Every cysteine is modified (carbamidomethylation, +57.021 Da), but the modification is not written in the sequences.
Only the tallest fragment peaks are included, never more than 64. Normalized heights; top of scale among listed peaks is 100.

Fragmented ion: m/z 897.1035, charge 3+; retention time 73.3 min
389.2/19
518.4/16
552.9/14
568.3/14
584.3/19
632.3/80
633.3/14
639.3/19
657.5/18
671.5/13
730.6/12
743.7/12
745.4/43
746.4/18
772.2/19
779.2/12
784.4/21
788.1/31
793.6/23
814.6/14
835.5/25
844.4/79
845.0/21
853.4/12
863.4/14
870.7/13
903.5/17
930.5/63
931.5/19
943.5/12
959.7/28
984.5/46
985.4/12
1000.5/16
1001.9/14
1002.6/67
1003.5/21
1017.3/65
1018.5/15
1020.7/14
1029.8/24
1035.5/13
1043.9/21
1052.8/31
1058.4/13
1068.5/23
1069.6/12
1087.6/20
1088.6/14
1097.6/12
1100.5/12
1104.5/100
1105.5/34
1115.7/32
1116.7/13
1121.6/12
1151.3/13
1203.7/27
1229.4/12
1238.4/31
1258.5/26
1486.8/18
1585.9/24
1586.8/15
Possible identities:
  TIEEIADMVLDQQVSSGQLNEDVR, 0.50
  TLEEIADMVLDQQVSSGQLNEDVR, 0.50
I/L variants: identical fragment masses.
Neutral mass: 2688.289 Da
Peak annotations for the first candidate: 389.2: y3, 518.4: y4, 552.9: y10^2, 568.3: b5-H2O, 632.3: y5, 633.3: y5+i, 639.3: b6-H2O, 657.5: b6 or y12-H2O^2, 730.6: y13^2, 745.4: y6, 746.4: y6+i, 784.4: b14-H2O^2, 788.1: y14^2, 793.6: b14^2, 835.5: y15-H2O^2, 844.4: y15^2, 903.5: b8, 930.5: y8, 931.5: y8+i, 959.7: y17^2, 984.5: b9-H2O, 985.4: b9-H2O+i, 1000.5: y9-NH3, 1002.6: b9, 1003.5: b9+i, 1017.3: y18^2, 1020.7: b19-H2O^2, 1029.8: b19^2, 1052.8: y19^2, 1087.6: y10-NH3 or a10, 1097.6: b10-H2O, 1104.5: y10, 1105.5: y10+i, 1115.7: b10, 1116.7: b10+i, 1151.3: b21^2, 1203.7: y11, 1238.4: y22^2, 1258.5: b23^2, 1486.8: b13, 1585.9: b14, 1586.8: b14+i

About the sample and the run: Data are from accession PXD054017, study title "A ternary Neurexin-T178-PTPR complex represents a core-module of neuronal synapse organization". Species listed for the study: Mus musculus and Rattus norvegicus. Conditions of this sample: material: brain membrane fraction; treatment: affinity purification with anti-TAFA2; method: Orbitrap Elite, CID top10. Digestion enzyme: trypsin. The peptide ions were fragmented by CID. Fragment m/z values are accurate only to about 0.5.